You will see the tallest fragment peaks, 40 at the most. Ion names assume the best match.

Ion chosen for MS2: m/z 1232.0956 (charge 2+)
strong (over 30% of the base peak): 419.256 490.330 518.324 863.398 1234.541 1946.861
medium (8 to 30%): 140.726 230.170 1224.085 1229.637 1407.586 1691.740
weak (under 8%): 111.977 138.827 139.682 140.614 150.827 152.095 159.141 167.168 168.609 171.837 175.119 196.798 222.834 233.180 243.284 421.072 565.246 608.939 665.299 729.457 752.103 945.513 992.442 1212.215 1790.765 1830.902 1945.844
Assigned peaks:
y1	175.12
y5	665.30
y7	863.40
y8	992.44
y11	1234.54
y20	1945.84
b1	419.26
b2	518.32
b11	1229.64
a2	490.33
ID: [+304.2071]-NVPSAGGGIGDGGQEPTTGNW[+31.9898]R
ID confidence: doubtful
Lower-ranked matches: nothing close
Neutral mass: 2462.177 Da

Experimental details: The sample is from Mus musculus. Conditions of this sample: strain: C57BL/6J; genotype: wild type; mixed in run: ages 6, 15, 24 and 30 months. enzyme=trypsin. Instrument for these spectra: Orbitrap Fusion Lumos.